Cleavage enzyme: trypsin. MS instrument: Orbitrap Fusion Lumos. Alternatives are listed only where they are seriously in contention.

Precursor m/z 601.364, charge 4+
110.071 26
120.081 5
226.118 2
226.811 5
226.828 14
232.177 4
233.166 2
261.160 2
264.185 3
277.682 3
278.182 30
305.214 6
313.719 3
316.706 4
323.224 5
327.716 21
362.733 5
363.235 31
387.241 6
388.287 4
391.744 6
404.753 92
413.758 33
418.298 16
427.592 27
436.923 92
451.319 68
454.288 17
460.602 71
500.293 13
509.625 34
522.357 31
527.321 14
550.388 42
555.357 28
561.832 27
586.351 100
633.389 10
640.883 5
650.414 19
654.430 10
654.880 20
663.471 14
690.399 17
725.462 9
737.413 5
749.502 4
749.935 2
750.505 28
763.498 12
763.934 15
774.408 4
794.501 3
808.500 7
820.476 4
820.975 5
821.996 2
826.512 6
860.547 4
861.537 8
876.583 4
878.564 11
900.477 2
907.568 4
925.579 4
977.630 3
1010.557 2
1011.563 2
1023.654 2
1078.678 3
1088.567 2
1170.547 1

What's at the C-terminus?
Lysine, K.

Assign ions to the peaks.
ion	m/z
immonium H	110.071
immonium F	120.081
int(FL-CO)	233.166
int(FL)	261.160
cleaved tag	305.214
b6^3	436.923
y1	451.319
b7^3	460.602
b8^3	509.625
y2	522.357
b5^2	586.351
y3-NH3	633.389
y3	650.414
b6^2	654.880
b7^2	690.399
y4	763.498
b8^2	763.934
b9^2	820.476
b9^2+i	820.975
y5	876.583
y6	1023.654

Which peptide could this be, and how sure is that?
(tmtpro)-VK(tmtpro)GYDHAFLLQAK(tmtpro)
Est. probability: 99%
Other candidates: none
Probably co-isolated: (tmtpro)-IHVATVQSLVK(tmtpro) (3+, m/z 601.72): y2 550.388, b2 555.357, y3 663.471, b4 725.462, y4 750.505, b5 826.512, y5 878.564, b6 925.579, y6 977.630, y7 1078.678